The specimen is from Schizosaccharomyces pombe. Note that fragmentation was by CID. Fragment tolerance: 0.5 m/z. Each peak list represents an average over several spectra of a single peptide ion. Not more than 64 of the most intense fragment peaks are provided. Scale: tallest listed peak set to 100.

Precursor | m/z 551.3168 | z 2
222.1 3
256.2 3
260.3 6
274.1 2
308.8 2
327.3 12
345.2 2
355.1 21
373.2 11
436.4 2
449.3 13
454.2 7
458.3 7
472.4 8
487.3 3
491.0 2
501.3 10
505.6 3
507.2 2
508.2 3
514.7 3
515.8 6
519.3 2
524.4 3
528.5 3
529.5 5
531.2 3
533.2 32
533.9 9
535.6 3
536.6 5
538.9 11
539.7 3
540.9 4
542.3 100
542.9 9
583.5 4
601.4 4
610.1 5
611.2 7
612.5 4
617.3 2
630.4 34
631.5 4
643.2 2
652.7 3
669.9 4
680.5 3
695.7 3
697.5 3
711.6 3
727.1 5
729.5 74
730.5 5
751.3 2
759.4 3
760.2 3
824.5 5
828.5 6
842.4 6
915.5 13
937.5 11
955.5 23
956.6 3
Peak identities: parent-H2O++ (542.3), b7 (729.5), y5 (630.4), b9 (955.5), y3-H2O (355.1), y8 (915.5), y8-H2O++ (449.3), b9-H2O (937.5), y3 (373.2), y4 (501.3), b5 (472.4), b5-H2O (454.2), b8 (842.4), y2 (260.3), b7 isotope (730.5), b8-H2O (824.5), y5 isotope (631.5), b9 isotope (956.6)
Ranked matches:
* SVNGNEKLLK: 0.99
Modifications: none
Elemental formula: C47H84N14O16
Calculated mass: 1100.6190 Da
Intensity explained: 62%
Bond coverage: 6 of 9
Taxon: Schizosaccharomyces pombe
Stretches of unproven order: S1-V2, N3-N5